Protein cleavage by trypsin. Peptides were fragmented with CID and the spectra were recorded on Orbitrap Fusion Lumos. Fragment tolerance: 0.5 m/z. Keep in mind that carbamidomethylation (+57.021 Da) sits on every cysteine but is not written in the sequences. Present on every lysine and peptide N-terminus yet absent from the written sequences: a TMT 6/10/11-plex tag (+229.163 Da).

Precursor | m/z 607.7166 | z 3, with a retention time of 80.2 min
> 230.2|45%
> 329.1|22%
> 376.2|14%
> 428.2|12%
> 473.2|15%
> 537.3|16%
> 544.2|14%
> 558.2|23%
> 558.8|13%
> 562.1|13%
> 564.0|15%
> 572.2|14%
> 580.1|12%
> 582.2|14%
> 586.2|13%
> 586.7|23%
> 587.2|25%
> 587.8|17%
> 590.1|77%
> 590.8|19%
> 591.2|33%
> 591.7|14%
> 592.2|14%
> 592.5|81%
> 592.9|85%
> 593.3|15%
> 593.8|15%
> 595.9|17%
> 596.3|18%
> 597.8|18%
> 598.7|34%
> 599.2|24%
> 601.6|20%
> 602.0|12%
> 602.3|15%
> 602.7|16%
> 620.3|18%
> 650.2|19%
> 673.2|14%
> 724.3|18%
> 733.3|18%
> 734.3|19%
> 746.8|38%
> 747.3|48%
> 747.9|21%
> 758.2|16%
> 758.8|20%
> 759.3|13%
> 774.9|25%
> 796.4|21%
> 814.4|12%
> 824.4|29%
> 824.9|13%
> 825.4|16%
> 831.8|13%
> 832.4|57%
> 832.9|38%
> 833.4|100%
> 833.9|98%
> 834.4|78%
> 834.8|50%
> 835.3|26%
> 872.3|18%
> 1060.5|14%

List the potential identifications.
VFSGLVSTGLKVR [0.98]

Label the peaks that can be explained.
b1 (329.1), b10++ (595.9), y9++ (601.6), b4 (620.3), b5 (733.3), y12++ (747.3), b6 (832.4)

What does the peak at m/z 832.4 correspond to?
m/z 832.4, ion b6, the first 6 residues (VFSGLV), charge 1+.